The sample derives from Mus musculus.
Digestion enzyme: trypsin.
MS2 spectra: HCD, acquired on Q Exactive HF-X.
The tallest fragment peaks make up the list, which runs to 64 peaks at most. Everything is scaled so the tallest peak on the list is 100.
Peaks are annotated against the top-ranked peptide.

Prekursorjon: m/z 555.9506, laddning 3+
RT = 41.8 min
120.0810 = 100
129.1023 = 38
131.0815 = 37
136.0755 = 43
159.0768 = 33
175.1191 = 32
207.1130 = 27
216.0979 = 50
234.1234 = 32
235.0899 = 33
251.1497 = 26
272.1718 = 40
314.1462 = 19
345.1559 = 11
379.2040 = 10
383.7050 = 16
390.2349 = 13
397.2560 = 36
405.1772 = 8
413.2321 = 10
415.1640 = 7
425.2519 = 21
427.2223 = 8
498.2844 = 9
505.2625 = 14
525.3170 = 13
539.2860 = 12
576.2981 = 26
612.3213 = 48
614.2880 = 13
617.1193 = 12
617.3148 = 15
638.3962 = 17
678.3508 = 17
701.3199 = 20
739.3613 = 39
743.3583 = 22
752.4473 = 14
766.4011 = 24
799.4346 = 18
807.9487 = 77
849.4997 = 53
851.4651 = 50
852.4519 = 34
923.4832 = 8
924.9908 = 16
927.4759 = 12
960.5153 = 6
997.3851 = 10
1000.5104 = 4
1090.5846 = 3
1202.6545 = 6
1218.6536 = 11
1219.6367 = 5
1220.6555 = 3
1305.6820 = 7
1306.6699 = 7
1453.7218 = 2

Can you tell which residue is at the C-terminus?
K, that is, lysine.

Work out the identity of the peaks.
* 390.2349 = y4
* 505.2625 = y5
* 576.2981 = y6
* 739.3613 = y7
* 852.4519 = y8
* 923.4832 = y9
* 612.3213 = b5
* 743.3583 = b6
* 927.4759 = b8
* 129.1023 = y1-H2O
* 136.0755 = imm. Y

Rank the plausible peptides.
NRVQNMALYADVSGK, 99%

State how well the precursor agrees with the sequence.
The m/z calculates to 555.9508, so the error is -0.3 ppm.

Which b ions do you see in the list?
b5, b6 and b8.

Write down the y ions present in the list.
y4, y5, y6, y7, y8 and y9.

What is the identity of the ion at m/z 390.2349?
You are looking at y4 at m/z 390.2349, which corresponds to the last 4 residues (VSGK), charge 1+.